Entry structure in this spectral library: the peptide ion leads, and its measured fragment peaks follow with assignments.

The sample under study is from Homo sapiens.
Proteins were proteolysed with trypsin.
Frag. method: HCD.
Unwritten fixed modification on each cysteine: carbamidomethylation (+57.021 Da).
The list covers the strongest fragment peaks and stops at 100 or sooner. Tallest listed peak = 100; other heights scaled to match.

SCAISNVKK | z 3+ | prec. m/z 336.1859
157.135[100]
575.355[97] [y5]
105.067[80]
129.103[56] [y1-H2O]
202.083[25]
275.209[22] [y2]
213.034[21]
147.114[19] [y1]
248.071[19] [b2]
204.081[19]
344.723[17] [y6 2+]
185.130[16]
131.083[16]
130.087[15] [y1-NH3]
301.152[15] [int. SNV]
228.100[13]
374.278[13] [y3]
688.438[12] [y6]
380.242[12] [y7 2+]
488.323[11] [y4]
133.044[11] [C(cam) immonium]
232.076[11]
319.109[11] [b3]
288.181[10] [y5 2+]
228.172[10]
220.076[9] [a2]
157.062[8]
196.008[8]
197.130[8]
110.072[7]
257.199[6] [y2-H2O]
307.174[6] [y8 3+]
187.055[6]
141.067[5]
202.603[5]
159.114[5]
558.325[5] [y5-NH3]
460.259[5] [y8 2+]
120.082[5]
314.830[5]
106.033[4]
410.706[4]
320.681[4]
376.198[4]
201.125[4]
116.018[4]
404.741[4]
175.120[4]
186.124[4]
345.161[4] [int. CAI]
471.294[4] [y4-NH3]
557.347[4] [y5-H2O]
173.130[4]
248.654[3]
759.475[3] [y7]
113.072[3]
451.253[3] [y8-H2O 2+]
412.221[3]
429.249[3] [int. SNVK]
631.383[3]
440.721[2]
258.183[2] [y2-NH3]
371.238[2] [y7-H2O 2+]
447.260[2]
451.745[2] [y8-NH3 2+]
414.236[2] [int. ISNV]
102.056[2]
273.157[2]
359.242[2]
324.507[2]
560.344[2]
301.502[2]
640.352[2]
214.120[2]
136.077[2]
327.206[2]
246.158[2]
144.012[2]
540.318[2]
231.045[2]
317.166[2]
114.093[2]
386.244[2]
426.274[2]
227.050[2]
674.294[2]
173.039[2]
101.109[1] [K immonium]
272.162[1] [int. AIS]
168.013[1]
280.168[1]
277.165[1]
300.650[1]
158.028[1]
356.267[1] [y3-H2O]
161.039[1]
485.274[1]
256.131[1]
187.071[1]
Probability correct: 0.99

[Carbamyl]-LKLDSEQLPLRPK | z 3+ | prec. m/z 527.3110
610.404[100] [y5]
129.103[68] [a1]
120.081[26]
136.076[24]
305.705[20] [y5 2+]
175.119[19]
367.245[17] [int. PLR]
147.113[14] [y1]
110.072[12]
723.494[12] [y6]
482.306[12]
183.150[10] [int. LP-CO]
701.348[10]
814.433[9]
130.086[8] [y1-NH3]
130.065[8]
211.144[8] [int. LP]
513.353[7] [y4]
242.186[7] [int. KL]
573.283[7]
529.062[7]
425.215[6]
213.159[6]
593.381[6] [y5-NH3]
201.123[5] [int. LD-CO]
157.097[4] [b1]
112.087[4] [R-NH3 immonium]
730.373[4]
746.404[4]
244.165[4] [y2]
610.304[4]
400.265[3] [y3]
444.253[3]
173.129[3]
185.165[3]
170.060[3]
115.087[3]
686.374[3]
351.202[3]
127.087[3]
187.144[3]
129.066[3]
601.344[3]
365.691[3]
143.118[3]
714.432[2]
582.327[2] [b5-H2O]
851.540[2] [y7]
684.314[2]
226.153[2] [y2-H2O]
262.150[2]
285.191[2] [b2]
724.368[2]
157.133[2]
174.055[2]
199.070[2] [int. SE-H2O]
407.716[2]
240.097[2]
396.224[2]
186.123[2]
340.187[2]
325.225[2]
158.091[2]
751.402[2]
729.379[2] [b6]
632.333[2]
185.129[2]
130.050[2]
343.690[2]
215.138[2]
683.346[2]
173.093[2]
739.346[2]
345.139[2] [int. SEQ]
648.370[2] [y11 2+]
217.081[2] [int. SE]
350.220[2]
1005.526[2]
159.113[2]
268.167[2] [b2-NH3]
1609.384[2]
175.087[2]
457.690[2]
131.118[2]
437.704[2]
487.298[2]
262.119[2]
187.107[2]
398.280[2] [b3]
189.088[2] [int. SE-CO]
157.108[2]
407.212[2]
197.128[2]
166.086[2]
310.175[1]
199.108[1]
199.180[1]
229.119[1] [int. LD]
401.274[1]
226.083[1]
Probability correct: 0.99

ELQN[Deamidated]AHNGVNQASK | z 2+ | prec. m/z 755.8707
747.362[100] [parent-NH3 2+]
746.865[88] [parent-H2O 2+]
626.294[64] [y12-NH3 2+]
1140.546[63] [y11]
215.140[58] [a2]
234.146[52] [y2]
101.072[47] [Q immonium]
954.482[43] [y9]
570.777[42] [y11 2+]
703.378[41] [y7]
817.421[40] [y8]
513.264[35] [y10 2+]
353.184[33] [b3-H2O]
738.356[32]
147.114[31] [y1]
129.103[29] [y1-H2O]
547.287[28] [y5]
818.413[27]
625.802[27] [y12-H2O 2+]
305.184[25] [y3]
1025.522[25] [y10]
634.806[25] [y12 2+]
225.125[22] [b2-H2O]
477.744[20] [y9 2+]
197.130[19]
371.194[17] [b3]
1277.601[15] [b12]
130.087[14] [y1-NH3]
694.321[14] [b6]
691.350[14] [y13 2+]
243.136[13] [b2]
964.457[12] [b9]
193.312[12]
110.072[11] [H immonium]
1123.515[11] [y11-NH3]
478.240[10]
1078.500[10] [b10]
216.135[10] [y2-H2O]
676.311[10] [b6-H2O]
242.151[10] [int. LQ]
617.782[9]
808.365[9] [b7]
946.440[9] [b9-H2O]
193.301[9]
1251.584[9] [y12-NH3]
1278.588[9]
433.244[8] [y4]
244.094[8] [int. QN[Deamidated]]
1206.553[8] [b11]
468.211[8] [b4-H2O]
937.457[8] [y9-NH3]
243.110[8] [int. NQ]
800.395[8] [y8-NH3]
209.105[8] [int. AH]
511.254[7]
562.264[7] [y11-NH3 2+]
737.861[7]
610.323[7]
617.288[7]
721.341[7]
603.784[7] [b11 2+]
809.353[7]
416.216[7] [y4-NH3]
504.751[6] [y10-NH3 2+]
315.131[6] [int. QN[Deamidated]A]
1347.602[6] [b13-NH3]
947.426[6] [b9-NH3]
836.370[6]
1189.534[6] [b11-NH3]
1268.611[6] [y12]
557.260[6] [b5]
965.447[6]
539.247[6] [b5-H2O]
1365.621[5]
1188.542[3] [b11-H2O]
682.837[3] [y13-NH3 2+]
1079.485[3]
666.323[3] [a6]
696.830[3]
708.312[3]
1259.581[3] [b12-H2O]
1060.488[3] [b10-H2O]
1122.524[3]
486.223[3] [b4]
260.162[3]
648.316[3]
548.265[3]
1250.588[3] [y12-H2O]
729.348[3]
102.056[3] [a1]
907.408[3]
646.357[3] [y6]
427.147[3]
865.387[3] [b8]
1018.444[3]
977.424[3]
936.463[3] [y9-H2O]
595.274[2] [b11-NH3 2+]
616.794[2]
215.129[2]
Probability correct: 0.99

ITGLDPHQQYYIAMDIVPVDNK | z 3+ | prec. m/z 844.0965
572.304[100] [y5]
899.476[38] [y8]
136.076[32] [Y immonium]
1098.562[31]
658.817[28] [b11 2+]
1030.519[27] [y9]
1101.561[25] [y10]
671.375[24] [y6]
215.139[21] [b2]
873.908[21] [b15 2+]
120.081[20]
602.274[18]
914.460[18]
187.144[18] [a2]
1316.621[16] [b11]
1015.995[15] [y17 2+]
169.134[15]
376.184[14] [y3]
129.102[14] [y1-H2O]
784.458[14] [y7]
1156.068[14]
577.284[8] [b10 2+]
261.156[8] [y2]
822.945[8]
644.820[8]
1158.571[8] [y20 2+]
752.391[8]
185.128[7] [int. IA]
901.416[7]
219.080[7]
788.339[7]
715.362[7] [b12 2+]
191.085[7]
143.082[6]
1028.501[6] [b18 2+]
1209.592[6]
147.113[6] [y1]
104.053[6] [M immonium]
459.225[6] [int. MDIV]
197.128[6] [b2-H2O]
777.910[6]
159.076[5] [int. TG]
672.370[5]
334.106[5]
173.128[5]
1937.797[5]
979.979[5] [b17 2+]
387.187[5] [int. TGLD]
701.361[5]
228.134[5]
2202.486[5]
431.195[5] [int. IAMD]
1717.921[5]
1214.645[4] [y11]
1270.558[4]
758.357[4]
254.150[4] [b3-H2O]
229.118[4] [int. LD]
1098.057[4]
1154.024[4]
990.502[4] [b9]
357.249[4]
404.205[4]
1500.745[4] [b13]
734.379[4] [b7]
694.336[4]
171.112[4] [int. GL]
1154.551[4]
1015.504[4]
145.549[4]
667.980[4]
128.504[4]
102.055[3]
183.149[3]
Probability correct: 0.99

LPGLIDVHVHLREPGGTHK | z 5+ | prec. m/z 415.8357
110.072[100] [H immonium]
143.118[47]
620.341[37]
155.082[35]
566.305[33] [y10 2+]
129.103[29] [y1-H2O]
268.166[29] [b3]
533.309[27]
496.277[26] [int. PGLID]
565.641[25] [y15 3+]
237.135[25]
147.113[24] [y1]
616.340[24] [y11 2+ isotope]
718.318[23]
130.086[21] [y1-NH3]
615.839[21] [y11 2+]
456.580[18] [y12 3+]
791.416[16] [y14 2+]
204.407[15]
353.255[15] [a4]
684.367[15] [y12 2+]
527.947[14] [y14 3+]
489.604[14] [y13 3+]
201.124[14]
173.129[13]
209.140[13]
631.285[13]
381.250[13] [b4]
557.300[13] [y10-H2O 2+]
606.833[12] [y11-H2O 2+]
171.113[12]
166.061[12]
367.454[12]
582.340[12]
120.081[12]
450.911[12]
559.972[12]
450.577[11]
136.076[11]
393.219[11] [y18 5+]
352.162[10] [int. DVH]
127.087[10]
559.638[9]
393.420[9] [y18 5+ isotope]
497.775[9] [y9 2+]
521.943[9]
183.149[9] [a2]
199.181[9]
284.171[8] [y2]
367.706[8]
156.077[8]
393.620[8] [y18 5+ 2nd isotope]
596.316[8] [y6]
622.343[8] [y17 3+]
675.363[8] [y12-H2O 2+]
133.086[8]
733.903[7] [y13 2+]
366.706[7]
251.150[7]
187.108[7]
491.523[7]
363.202[7]
727.369[7]
383.193[6]
294.181[6]
360.203[6]
272.171[6]
783.912[6]
266.161[6] [y2-H2O]
211.144[6] [b2]
220.108[6]
399.259[6]
390.018[6]
410.895[6] [y11 3+]
389.817[6]
483.601[5]
216.098[5] [int. GGT]
782.913[5] [y14-H2O 2+ isotope]
362.952[5]
229.118[5]
336.203[5] [int. VHV]
119.086[5]
669.856[5]
847.958[5] [y15 2+]
491.273[5]
177.112[5]
551.790[5]
135.081[5]
447.239[5]
782.413[5] [y14-H2O 2+]
620.823[4]
399.224[4] [int. GLID]
450.271[4]
175.119[4]
240.171[4] [a3]
204.401[4]
1131.603[4] [y10]
478.265[4]
502.257[4]
459.248[4]
Probability correct: 0.99

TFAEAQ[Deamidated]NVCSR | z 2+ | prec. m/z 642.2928
221.130[100] [a2]
249.125[42] [b2]
1035.459[40] [y9]
835.377[32] [y7]
513.281[28]
764.339[20] [y6]
120.082[19] [F immonium]
964.420[19] [y8]
635.298[18] [y5]
201.088[15] [int. AE]
320.163[13] [b3]
422.183[11] [y3]
110.072[11]
624.312[11]
175.120[8] [y1]
173.093[7] [int. AE-CO]
521.253[7] [y4]
129.103[7]
101.072[7]
179.050[6]
133.044[5] [C(cam) immonium]
262.153[5] [y2]
136.077[5]
255.147[4]
185.093[4]
239.116[4]
176.109[4]
272.127[4] [int. AEA]
177.103[4]
219.114[4] [int. FA]
191.119[4] [int. FA-CO]
430.232[4]
147.114[4]
130.087[4]
155.082[4]
102.056[4] [E immonium]
214.084[3]
317.148[3]
302.155[3] [b3-H2O]
946.417[3] [y8-H2O]
212.104[3]
405.154[3] [y3-NH3]
711.323[3]
158.097[3]
1037.445[3]
315.134[3] [int. AQ[Deamidated]N]
938.443[3]
213.088[3]
201.125[3]
634.749[3]
171.077[2]
747.323[2]
580.299[2]
272.172[2]
143.119[2]
449.209[2] [b4]
710.317[2]
369.225[2]
746.320[2]
171.150[2]
227.104[2]
625.305[2]
129.067[2]
426.747[2]
1018.428[2] [y9-NH3]
229.120[2]
677.284[2]
162.023[2]
327.168[2]
431.195[2] [b4-H2O]
507.267[2]
348.155[2] [int. FAE]
571.783[2]
1017.444[2] [y9-H2O]
147.077[2]
733.825[2]
947.398[2] [y8-NH3]
392.096[2]
183.114[2]
473.250[2]
818.356[2] [y7-NH3]
169.135[2]
215.140[2]
824.408[2]
214.120[2] [int. NV]
157.062[2]
658.208[2]
836.252[2]
183.078[2] [int. AE-H2O]
267.110[2]
767.397[2]
232.094[2]
284.125[2]
421.213[2] [a4]
116.017[2]
227.141[2]
291.167[1]
587.178[1]
317.182[1]
204.137[1]
Probability correct: 0.98